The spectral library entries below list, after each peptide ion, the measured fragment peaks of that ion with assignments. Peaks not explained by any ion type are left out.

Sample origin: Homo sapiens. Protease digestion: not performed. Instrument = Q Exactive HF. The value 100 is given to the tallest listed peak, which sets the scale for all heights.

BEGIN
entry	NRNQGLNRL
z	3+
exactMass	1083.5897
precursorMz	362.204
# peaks
mz=84.045; RelativeIntensity=41; ion=imm(Q-NH3)
mz=86.097; RelativeIntensity=100; ion=imm(L/I)
mz=87.056; RelativeIntensity=11; ion=a(1)
mz=101.071; RelativeIntensity=9; ion=imm(Q)
mz=254.125; RelativeIntensity=6; ion=b(2)-NH3
mz=271.151; RelativeIntensity=6; ion=b(2)
mz=385.194; RelativeIntensity=6; ion=b(3)
mz=385.219; RelativeIntensity=3; ion=y(3)-NH3
mz=402.246; RelativeIntensity=44; ion=y(3)
mz=515.328; RelativeIntensity=10; ion=y(4)
mz=553.247; RelativeIntensity=6; ion=b(5)-NH3
mz=570.269; RelativeIntensity=4; ion=b(5)
mz=572.352; RelativeIntensity=17; ion=y(5)
END
Reliability: 0.99

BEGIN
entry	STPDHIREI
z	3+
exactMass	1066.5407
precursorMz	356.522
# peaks
mz=74.061; RelativeIntensity=4; ion=imm(T)
mz=86.097; RelativeIntensity=100; ion=imm(L/I)
mz=132.102; RelativeIntensity=48; ion=y(1)
mz=161.092; RelativeIntensity=22; ion=a(2)
mz=189.087; RelativeIntensity=14; ion=b(2)
mz=243.134; RelativeIntensity=3; ion=y(2)-H2O
mz=334.199; RelativeIntensity=2; ion=y(5)++
mz=350.146; RelativeIntensity=3; ion=int. PDH
mz=417.246; RelativeIntensity=5; ion=y(3)
mz=530.331; RelativeIntensity=17; ion=y(4)
mz=667.388; RelativeIntensity=25; ion=y(5)
mz=782.413; RelativeIntensity=16; ion=y(6)
END
Reliability: 0.99

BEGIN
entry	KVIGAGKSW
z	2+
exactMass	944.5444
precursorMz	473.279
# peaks
mz=72.082; RelativeIntensity=14; ion=imm(V)
mz=84.082; RelativeIntensity=100; ion=imm(K-NH3)
mz=86.097; RelativeIntensity=21; ion=imm(L/I)
mz=101.108; RelativeIntensity=22; ion=a(1)
mz=159.092; RelativeIntensity=7; ion=imm(W)
mz=205.097; RelativeIntensity=13; ion=y(1)
mz=210.160; RelativeIntensity=9; ion=b(2)-H2O
mz=228.171; RelativeIntensity=15; ion=b(2)
mz=292.130; RelativeIntensity=21; ion=y(2)
mz=314.182; RelativeIntensity=16; ion=int. GAGK
mz=341.254; RelativeIntensity=13; ion=b(3)
mz=469.314; RelativeIntensity=13; ion=b(5)
mz=526.333; RelativeIntensity=15; ion=b(6)
mz=605.305; RelativeIntensity=22; ion=y(6)
mz=718.390; RelativeIntensity=39; ion=y(7)
END
Reliability: 0.99

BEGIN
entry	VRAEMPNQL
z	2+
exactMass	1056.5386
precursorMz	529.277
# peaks
mz=84.045; RelativeIntensity=17; ion=imm(E-H2O)
mz=86.097; RelativeIntensity=26; ion=imm(L/I)
mz=101.072; RelativeIntensity=19; ion=imm(Q)
mz=104.053; RelativeIntensity=8; ion=imm(M)
mz=129.115; RelativeIntensity=3; ion=imm(R)
mz=132.102; RelativeIntensity=8; ion=y(1)
mz=212.103; RelativeIntensity=14; ion=int. PN
mz=242.151; RelativeIntensity=16; ion=y(2)-H2O
mz=243.110; RelativeIntensity=4; ion=int. NQ
mz=243.134; RelativeIntensity=14; ion=y(2)-NH3
mz=260.161; RelativeIntensity=4; ion=y(2)
mz=454.232; RelativeIntensity=5; ion=y(4)-NH3
mz=456.258; RelativeIntensity=27; ion=b(4)
mz=471.254; RelativeIntensity=5; ion=y(4)
mz=559.300; RelativeIntensity=9; ion=a(5)
mz=587.298; RelativeIntensity=100; ion=b(5)
mz=798.392; RelativeIntensity=30; ion=b(7)
mz=926.458; RelativeIntensity=7; ion=b(8)
END
Reliability: 0.99